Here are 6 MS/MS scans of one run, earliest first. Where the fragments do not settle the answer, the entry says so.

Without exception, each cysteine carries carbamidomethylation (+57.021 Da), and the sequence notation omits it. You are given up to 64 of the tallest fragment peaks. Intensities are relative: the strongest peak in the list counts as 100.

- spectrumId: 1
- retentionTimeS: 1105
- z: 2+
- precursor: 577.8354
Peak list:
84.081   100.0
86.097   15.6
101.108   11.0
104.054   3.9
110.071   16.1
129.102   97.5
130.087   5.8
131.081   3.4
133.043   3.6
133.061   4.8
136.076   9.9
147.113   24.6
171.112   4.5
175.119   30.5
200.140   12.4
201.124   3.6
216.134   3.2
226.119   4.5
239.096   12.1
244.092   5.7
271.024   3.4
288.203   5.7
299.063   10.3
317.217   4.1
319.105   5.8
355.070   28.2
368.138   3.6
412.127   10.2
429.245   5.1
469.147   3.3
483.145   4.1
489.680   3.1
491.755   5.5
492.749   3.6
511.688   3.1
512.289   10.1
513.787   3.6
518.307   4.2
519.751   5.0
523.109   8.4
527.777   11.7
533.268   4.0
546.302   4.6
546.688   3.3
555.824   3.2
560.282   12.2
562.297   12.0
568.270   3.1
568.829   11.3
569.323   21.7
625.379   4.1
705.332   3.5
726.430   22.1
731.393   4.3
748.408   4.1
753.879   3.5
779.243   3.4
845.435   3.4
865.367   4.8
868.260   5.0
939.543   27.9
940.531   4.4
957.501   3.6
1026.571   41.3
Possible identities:
1. KSGGVTISHLR [strong]
Mods: none
Elemental formula: C49H87N17O15
Monoisotopic mass: 1153.6568 Da
Precursor mass error: -0.4 ppm
Matched intensity: 45%
Peak annotations: K-NH3 immonium 84.081 | L/I immonium 86.097 | a1 101.108 | H immonium 110.071 | y1 175.119 | b2 216.134 | y2 288.203 | b5 429.245 | y4 512.289 | y10^2+ 513.787 | prec-H2O^2+ 568.829 | prec-NH3^2+ 569.323 | y5 625.379 | y6 726.430 | y9 939.543 | y10 1026.571

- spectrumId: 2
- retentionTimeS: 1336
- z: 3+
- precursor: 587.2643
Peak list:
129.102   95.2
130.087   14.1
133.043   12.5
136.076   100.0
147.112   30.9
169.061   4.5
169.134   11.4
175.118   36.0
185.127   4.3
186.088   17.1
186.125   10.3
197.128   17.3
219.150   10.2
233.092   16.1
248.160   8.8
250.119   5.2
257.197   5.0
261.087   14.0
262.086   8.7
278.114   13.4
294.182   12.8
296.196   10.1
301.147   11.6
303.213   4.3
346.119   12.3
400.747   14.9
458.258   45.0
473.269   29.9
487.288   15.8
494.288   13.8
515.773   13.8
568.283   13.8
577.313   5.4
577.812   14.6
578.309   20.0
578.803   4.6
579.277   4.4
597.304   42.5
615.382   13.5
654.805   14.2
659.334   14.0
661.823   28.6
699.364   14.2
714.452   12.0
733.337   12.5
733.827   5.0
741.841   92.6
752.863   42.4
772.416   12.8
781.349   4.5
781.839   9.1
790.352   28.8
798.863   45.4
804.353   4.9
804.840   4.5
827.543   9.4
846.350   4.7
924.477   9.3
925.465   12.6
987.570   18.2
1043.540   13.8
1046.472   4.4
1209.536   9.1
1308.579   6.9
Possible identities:
1. YNCEYDDRGNIGKR [very strong]
Mods: only the fixed ones
Elemental formula: C72H110N24O26S
Monoisotopic mass: 1758.7744 Da
Precursor mass error: -1.9 ppm
Matched intensity: 45%
Peak annotations: C(cam) immonium 133.043 | Y immonium 136.076 | y1 175.118 | int. GK 186.125 | a2 250.119 | b2-NH3 261.087 | b2 278.114 | y5^2+ 294.182 | y2 303.213 | y7^2+ 400.747 | y8^2+ 458.258 | y9^2+ 515.773 | y10^2+ 597.304 | y11^2+ 661.823 | y12-NH3^2+ 733.337 | y12^2+ 741.841 | y13-NH3^2+ 790.352 | y13^2+ 798.863

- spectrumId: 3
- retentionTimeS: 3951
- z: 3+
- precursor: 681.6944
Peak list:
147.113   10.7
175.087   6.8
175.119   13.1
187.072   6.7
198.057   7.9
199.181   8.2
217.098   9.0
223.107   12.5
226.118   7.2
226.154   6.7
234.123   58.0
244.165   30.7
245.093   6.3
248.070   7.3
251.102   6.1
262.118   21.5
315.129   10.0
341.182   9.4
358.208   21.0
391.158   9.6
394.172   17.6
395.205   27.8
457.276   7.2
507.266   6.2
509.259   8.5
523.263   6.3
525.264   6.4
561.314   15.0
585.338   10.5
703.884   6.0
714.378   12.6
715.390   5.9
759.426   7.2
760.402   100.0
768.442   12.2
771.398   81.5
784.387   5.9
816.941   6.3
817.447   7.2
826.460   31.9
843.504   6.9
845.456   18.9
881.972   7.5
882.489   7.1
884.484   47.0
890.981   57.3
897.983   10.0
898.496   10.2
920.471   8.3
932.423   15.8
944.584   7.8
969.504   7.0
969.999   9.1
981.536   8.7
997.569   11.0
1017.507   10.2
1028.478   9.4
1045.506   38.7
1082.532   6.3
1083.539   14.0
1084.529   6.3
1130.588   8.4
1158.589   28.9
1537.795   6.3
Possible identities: unassigned

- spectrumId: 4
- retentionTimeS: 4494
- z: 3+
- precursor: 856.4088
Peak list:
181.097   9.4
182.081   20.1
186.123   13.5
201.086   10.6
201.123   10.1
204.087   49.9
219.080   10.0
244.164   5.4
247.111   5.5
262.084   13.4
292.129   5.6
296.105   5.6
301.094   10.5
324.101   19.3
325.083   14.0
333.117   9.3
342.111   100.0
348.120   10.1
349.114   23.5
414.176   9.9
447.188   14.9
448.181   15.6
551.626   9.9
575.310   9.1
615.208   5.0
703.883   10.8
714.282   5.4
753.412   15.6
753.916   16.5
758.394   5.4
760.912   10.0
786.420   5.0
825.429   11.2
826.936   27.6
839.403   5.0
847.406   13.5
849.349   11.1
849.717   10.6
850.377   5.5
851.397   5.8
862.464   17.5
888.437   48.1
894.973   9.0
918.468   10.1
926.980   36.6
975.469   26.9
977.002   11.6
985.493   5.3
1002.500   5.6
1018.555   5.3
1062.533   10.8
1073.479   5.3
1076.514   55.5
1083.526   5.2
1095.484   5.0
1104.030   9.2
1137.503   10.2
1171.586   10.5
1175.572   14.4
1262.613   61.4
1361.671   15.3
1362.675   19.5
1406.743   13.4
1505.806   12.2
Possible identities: no confident match

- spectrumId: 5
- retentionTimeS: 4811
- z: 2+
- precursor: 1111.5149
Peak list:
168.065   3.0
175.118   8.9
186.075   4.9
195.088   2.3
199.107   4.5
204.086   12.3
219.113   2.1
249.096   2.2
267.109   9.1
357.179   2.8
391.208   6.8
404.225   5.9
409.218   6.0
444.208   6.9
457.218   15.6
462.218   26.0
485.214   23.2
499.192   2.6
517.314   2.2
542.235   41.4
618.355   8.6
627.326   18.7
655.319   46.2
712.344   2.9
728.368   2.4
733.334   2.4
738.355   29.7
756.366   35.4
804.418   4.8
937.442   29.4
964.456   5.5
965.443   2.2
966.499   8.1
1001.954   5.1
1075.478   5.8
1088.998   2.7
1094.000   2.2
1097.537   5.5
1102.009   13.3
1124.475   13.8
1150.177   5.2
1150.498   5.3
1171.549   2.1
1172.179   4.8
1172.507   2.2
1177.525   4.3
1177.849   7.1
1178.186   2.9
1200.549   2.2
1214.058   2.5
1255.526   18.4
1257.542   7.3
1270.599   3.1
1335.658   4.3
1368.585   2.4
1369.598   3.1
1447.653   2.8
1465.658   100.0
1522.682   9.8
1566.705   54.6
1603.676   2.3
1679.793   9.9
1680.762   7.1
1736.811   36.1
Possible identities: not identified

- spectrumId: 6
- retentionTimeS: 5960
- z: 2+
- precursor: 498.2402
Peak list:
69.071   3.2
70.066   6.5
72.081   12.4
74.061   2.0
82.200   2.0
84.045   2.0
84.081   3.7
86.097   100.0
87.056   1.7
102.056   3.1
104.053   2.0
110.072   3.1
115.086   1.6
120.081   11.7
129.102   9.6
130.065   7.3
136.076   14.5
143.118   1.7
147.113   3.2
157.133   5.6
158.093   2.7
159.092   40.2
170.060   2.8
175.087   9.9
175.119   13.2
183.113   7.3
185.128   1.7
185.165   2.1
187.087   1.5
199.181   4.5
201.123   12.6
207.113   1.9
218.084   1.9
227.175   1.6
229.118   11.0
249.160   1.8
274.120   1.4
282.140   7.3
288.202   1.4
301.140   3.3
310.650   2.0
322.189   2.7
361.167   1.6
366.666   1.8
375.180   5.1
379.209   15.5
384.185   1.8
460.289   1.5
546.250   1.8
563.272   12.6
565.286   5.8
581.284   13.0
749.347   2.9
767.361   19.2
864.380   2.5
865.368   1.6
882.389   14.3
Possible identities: no peptide assigned

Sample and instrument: Protease used: trypsin.